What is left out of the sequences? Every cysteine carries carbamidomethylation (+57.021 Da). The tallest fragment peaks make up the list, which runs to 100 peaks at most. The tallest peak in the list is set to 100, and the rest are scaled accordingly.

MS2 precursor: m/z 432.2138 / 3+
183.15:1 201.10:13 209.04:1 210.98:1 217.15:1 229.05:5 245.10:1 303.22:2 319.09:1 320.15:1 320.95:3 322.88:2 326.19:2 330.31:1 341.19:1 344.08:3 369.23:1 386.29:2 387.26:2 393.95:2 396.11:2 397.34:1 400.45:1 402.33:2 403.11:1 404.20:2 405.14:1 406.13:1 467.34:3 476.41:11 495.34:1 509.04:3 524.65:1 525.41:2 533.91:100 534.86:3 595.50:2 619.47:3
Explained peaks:
y7^2: 476.41
y8^2 +D: 533.91
b2 +DL: 229.05
b3 +D: 344.08
y7-H2O^2: 467.34
a2: 201.10
Hits: {"DLDEYDKLQR": "fairly high, 95%"}
Mods: none
Molecular formula: C55H87N15O21
Precursor mass error: -0.4 ppm
Bond coverage: 2 of 9
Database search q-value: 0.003
Organism: Trypanosoma cruzi
Order taken from the database: D1-L2, E4-R10

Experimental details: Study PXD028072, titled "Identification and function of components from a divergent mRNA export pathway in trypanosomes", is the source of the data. Species sampled: Trypanosoma cruzi Dm28c. Sample details: strain: Dm28c; treatment: pull-down bait TcSub2. The proteins underwent trypsin digestion. Mass spectrometer: LTQ Orbitrap XL ETD. Expect fragment mass errors of up to 0.5 m/z.